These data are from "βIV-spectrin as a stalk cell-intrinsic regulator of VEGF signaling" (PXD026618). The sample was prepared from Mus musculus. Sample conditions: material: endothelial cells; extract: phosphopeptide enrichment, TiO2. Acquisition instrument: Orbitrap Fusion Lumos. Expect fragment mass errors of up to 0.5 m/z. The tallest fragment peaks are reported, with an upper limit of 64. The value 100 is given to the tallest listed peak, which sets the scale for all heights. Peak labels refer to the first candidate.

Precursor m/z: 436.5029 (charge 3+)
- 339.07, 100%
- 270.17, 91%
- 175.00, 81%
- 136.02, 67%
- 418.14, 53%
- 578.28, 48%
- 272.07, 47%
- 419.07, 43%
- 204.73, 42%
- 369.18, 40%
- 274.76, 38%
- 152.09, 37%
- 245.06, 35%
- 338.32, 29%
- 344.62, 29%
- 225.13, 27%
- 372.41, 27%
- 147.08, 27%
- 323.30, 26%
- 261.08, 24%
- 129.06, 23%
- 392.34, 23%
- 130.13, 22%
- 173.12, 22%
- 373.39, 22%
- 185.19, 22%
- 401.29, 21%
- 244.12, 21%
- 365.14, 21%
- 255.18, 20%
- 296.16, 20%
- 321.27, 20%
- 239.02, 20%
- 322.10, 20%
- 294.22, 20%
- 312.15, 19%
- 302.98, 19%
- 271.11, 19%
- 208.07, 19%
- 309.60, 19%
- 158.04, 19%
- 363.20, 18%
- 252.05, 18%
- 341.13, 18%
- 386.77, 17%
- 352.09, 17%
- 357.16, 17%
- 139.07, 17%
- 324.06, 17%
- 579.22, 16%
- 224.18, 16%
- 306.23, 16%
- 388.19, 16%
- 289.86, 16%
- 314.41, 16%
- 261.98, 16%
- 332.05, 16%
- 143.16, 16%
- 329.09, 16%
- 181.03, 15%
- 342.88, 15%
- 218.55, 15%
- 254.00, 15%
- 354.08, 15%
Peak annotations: {"y1 +R": 175.00, "y2 +P": 272.07, "y3 +P": 369.18, "b2 +RL": 270.17, "b6^2": 386.77, "a1": 129.06, "b3-H3PO4 or y6-H3PO4^2": 339.07}
Match: RLS[+79.9663]PS[+79.9663]AS[+79.9663]PPR
Match confidence: 99%
Mods: phosphorylation on S3, phosphorylation on S5 and phosphorylation on S7 | Protein: Serine/arginine repetitive matrix protein 1 (Srrm1, Q52KI8) | Organism: Mus musculus | Precursor neutral mass: 1306.487 Da